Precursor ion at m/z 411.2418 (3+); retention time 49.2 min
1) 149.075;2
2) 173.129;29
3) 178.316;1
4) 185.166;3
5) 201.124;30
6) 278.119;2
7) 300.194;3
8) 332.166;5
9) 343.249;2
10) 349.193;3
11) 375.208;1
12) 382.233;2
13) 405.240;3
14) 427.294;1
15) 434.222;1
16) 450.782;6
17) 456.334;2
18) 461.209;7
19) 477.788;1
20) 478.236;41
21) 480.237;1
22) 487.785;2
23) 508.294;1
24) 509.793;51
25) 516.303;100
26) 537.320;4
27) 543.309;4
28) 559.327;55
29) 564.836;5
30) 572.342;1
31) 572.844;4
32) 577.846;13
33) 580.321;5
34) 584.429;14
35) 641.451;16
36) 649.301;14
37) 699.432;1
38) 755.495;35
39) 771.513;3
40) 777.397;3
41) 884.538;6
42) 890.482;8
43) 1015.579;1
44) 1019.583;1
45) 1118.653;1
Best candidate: SLMENGKIKVL
Certainty: near certain
Mods: none; Chemical formula: C54H98N14O16S; Monoisotopic mass: 1230.7006 Da; Precursor mass error: +2.4 ppm; Explained intensity: 90%; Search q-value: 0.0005; From protein: Apolipoprotein D (APOD, P05090); Protein positions: 67-77; Precursor neutral mass: 1230.704 Da
Ions assigned:
* 516.303 = y9 2+
* 559.327 = c10 2+
* 509.793 = c9 2+
* 478.236 = c4
* 755.495 = z7
* 201.124 = b2
* 173.129 = a2
* 641.451 = z6
* 649.301 = c6
* 584.429 = z5
* 890.482 = c8
* 461.209 = b4
* 450.782 = y8 2+
* 884.538 = z8
* 564.836 = z10 2+
* 332.166 = b3
* 572.844 = y10 2+
* 405.240 = precursor-H2O 3+
* 349.193 = c3
* 777.397 = c7
* 771.513 = y7
* 343.249 = z3
* 456.334 = z4
* 382.233 = y10 3+
* 508.294 = z9 2+
* 1015.579 = z9

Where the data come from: The biological source of the sample is Homo sapiens. Sample conditions: method: Orbitrap Fusion Lumos, chymotrypsin digest, EThcD. Protease for the digest: chymotrypsin. The peptide ions were fragmented by EThcD.